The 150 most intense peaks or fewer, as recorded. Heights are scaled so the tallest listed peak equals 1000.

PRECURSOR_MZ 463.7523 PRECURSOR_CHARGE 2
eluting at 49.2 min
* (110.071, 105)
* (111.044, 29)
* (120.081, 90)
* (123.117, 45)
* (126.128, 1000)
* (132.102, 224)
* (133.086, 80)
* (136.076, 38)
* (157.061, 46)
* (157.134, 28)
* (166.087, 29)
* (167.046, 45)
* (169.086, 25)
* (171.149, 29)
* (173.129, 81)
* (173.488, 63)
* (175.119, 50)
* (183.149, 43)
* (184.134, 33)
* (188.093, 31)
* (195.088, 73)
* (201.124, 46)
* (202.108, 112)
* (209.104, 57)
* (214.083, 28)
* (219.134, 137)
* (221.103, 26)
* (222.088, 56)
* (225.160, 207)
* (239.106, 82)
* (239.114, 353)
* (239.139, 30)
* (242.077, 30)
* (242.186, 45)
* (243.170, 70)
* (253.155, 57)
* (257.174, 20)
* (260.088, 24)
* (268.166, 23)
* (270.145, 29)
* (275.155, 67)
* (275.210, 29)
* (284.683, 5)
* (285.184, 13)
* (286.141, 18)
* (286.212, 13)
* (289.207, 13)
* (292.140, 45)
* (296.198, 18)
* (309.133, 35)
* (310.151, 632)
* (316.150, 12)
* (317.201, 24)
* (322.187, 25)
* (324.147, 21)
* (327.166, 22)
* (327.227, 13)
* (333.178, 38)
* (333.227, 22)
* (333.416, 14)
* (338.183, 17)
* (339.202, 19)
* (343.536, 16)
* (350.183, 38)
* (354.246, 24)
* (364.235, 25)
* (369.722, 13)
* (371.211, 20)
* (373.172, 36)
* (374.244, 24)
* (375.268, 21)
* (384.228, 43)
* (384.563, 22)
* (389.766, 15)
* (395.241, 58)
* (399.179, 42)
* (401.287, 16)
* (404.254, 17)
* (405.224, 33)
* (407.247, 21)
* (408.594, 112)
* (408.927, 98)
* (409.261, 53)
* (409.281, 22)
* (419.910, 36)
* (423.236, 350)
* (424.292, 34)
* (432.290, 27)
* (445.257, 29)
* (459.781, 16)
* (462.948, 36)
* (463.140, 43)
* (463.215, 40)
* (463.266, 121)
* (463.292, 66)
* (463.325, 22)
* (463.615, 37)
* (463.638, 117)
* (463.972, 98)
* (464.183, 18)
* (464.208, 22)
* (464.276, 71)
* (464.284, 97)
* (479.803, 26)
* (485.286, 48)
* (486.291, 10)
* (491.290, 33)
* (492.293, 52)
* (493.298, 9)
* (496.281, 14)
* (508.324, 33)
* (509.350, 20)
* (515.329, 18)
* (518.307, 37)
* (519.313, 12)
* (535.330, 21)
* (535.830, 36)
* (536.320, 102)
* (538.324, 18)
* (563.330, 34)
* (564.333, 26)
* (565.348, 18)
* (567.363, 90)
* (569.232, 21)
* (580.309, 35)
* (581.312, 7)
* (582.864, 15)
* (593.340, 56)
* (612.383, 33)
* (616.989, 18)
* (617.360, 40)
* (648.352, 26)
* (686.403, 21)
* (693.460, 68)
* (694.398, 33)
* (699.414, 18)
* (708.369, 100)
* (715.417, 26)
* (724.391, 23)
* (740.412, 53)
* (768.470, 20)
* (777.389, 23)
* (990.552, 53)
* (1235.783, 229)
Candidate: THALLGDSL
Match confidence: very high
Runners-up: -
Formula: C40H67N11O14
Monoisotopic mass: 925.4869 Da
Bond coverage: 7 of 8
Observed mass: 925.490 Da
Fragment annotation: y1 +L at 132.102, y2 +S at 219.134, b2 +TH at 239.114, b3 +A at 310.151, b4 +L at 423.236, b5 +L at 536.320, b6 +G at 593.340, b7 +D at 708.369, y2-H2O at 201.124, y3-H2O at 316.150, y4-H2O at 373.172, b2-H2O at 221.103, b3-H2O at 292.140, b4-H2O at 405.224, b5-H2O at 518.307, b8-H2O at 777.389, a4 at 395.241, a5 at 508.324, a6 at 565.348, int GDS-H2O at 242.077, int GDS at 260.088, int LGD at 286.141, int HAL at 322.187, H immonium at 110.071, b5-H2O M+1 at 519.313

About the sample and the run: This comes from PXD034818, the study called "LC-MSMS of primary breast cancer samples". The sample was taken from Homo sapiens. The sample: material: primary breast tumour tissue; clinical group: breast cancer; treatment: none (no chemotherapy before resection); extract: MHC class I-associated peptides. These are peptides measured without any protease digest. The instrument in this experiment was Orbitrap Fusion.